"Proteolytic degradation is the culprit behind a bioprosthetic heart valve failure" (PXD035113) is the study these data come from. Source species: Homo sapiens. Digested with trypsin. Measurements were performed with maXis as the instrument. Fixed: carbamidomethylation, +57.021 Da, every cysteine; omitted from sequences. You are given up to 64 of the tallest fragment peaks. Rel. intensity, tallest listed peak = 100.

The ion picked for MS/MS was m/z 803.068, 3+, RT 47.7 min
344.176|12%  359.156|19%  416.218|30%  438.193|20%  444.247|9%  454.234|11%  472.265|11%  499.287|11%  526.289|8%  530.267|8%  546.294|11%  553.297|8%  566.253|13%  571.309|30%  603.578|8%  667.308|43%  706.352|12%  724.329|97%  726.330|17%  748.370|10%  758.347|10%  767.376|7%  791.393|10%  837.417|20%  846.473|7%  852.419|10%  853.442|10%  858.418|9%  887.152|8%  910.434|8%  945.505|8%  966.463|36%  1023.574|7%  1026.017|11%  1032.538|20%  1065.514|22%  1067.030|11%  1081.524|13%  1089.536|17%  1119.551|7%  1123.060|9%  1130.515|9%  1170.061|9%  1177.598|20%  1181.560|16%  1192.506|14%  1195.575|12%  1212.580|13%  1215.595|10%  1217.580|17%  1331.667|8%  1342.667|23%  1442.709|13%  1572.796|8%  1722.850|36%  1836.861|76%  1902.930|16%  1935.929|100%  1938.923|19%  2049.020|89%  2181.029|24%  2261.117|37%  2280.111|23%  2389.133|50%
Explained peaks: nothing assigned
Suggested sequence: no reliable match